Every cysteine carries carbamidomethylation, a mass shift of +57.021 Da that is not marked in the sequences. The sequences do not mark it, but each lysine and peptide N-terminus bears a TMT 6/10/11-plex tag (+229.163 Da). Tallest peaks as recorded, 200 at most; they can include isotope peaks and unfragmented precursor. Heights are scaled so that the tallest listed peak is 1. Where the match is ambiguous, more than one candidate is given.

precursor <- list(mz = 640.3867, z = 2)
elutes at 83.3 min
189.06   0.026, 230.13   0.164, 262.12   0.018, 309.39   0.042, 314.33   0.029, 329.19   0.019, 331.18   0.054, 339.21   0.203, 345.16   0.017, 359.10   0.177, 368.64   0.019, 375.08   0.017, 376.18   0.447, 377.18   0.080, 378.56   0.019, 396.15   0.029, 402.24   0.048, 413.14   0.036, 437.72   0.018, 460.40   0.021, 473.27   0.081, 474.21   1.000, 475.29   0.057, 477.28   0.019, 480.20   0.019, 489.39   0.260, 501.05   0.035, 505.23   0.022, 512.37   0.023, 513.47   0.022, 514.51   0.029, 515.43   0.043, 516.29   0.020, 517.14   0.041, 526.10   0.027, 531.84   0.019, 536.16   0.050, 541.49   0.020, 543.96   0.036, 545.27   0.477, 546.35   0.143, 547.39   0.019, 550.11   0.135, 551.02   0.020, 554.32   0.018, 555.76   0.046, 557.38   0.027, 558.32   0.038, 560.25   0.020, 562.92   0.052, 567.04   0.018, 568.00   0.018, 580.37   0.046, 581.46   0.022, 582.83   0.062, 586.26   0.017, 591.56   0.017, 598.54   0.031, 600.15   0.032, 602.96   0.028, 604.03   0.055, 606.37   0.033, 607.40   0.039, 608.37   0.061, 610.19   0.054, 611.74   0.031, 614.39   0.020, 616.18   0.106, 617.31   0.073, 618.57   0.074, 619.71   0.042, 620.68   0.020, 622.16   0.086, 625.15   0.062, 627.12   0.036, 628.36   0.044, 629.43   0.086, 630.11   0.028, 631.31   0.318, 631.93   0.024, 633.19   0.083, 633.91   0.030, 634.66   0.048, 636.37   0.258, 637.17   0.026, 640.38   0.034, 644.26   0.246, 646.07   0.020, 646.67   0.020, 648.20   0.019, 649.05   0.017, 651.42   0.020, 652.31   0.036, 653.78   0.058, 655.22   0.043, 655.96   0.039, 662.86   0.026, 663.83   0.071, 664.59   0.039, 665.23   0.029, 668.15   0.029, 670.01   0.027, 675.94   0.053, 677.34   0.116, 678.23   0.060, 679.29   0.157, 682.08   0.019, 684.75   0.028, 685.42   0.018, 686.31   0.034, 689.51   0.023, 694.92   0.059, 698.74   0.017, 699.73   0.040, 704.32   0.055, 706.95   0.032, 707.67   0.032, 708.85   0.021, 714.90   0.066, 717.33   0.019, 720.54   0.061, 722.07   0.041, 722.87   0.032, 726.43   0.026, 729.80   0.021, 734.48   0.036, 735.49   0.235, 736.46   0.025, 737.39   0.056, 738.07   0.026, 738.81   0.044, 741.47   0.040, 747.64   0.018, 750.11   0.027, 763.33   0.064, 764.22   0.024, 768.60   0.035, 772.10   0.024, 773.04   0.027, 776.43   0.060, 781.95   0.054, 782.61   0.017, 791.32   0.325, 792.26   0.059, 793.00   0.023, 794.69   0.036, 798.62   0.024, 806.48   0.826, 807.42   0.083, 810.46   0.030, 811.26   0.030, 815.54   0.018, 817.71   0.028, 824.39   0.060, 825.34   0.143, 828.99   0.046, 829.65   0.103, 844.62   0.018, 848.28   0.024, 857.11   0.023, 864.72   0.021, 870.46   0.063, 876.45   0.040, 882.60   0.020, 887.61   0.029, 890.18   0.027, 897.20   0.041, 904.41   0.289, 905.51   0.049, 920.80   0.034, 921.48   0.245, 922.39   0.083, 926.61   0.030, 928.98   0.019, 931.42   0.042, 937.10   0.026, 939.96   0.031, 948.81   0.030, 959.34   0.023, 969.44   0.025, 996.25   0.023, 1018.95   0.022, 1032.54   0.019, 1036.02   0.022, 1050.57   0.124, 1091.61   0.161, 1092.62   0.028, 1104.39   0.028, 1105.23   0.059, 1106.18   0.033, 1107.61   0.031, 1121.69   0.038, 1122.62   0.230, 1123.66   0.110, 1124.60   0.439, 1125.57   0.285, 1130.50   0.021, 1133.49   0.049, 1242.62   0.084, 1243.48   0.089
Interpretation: EDAVFLK (firm, 99%)
Formula: C54[13C]8H100N10[15N]2O16 | Calculated monoisotopic mass: 1278.7589 Da | Backbone bonds with an ion: 6 of 6 | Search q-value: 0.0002 | From protein: Protein 4.2 (EPB42, P16452) | Location: 144-150 | Species: Homo sapiens | Stretches of unproven order: none
Fragment matches: 331.18 a1, 359.10 b1, 376.18 y1, 377.18 y1 iso1, 474.21 b2, 475.29 b2 iso1, 489.39 y2, 545.27 b3, 546.35 b3 iso1, 631.31 parent-H2O^2, 636.37 y3, 637.17 y3 iso1, 644.26 b4, 735.49 y4, 736.46 y4 iso1, 791.32 b5, 792.26 b5 iso1, 806.48 y5, 807.42 y5 iso1, 904.41 b6, 905.51 b6 iso1, 921.48 y6, 922.39 y6 iso1

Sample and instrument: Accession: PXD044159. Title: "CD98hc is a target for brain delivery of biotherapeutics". Sample origin: Homo sapiens. The digestion used trypsin. Spectra were recorded on Orbitrap Fusion using CID fragmentation. Low-resolution MS/MS; allow 0.5 m/z on fragment masses.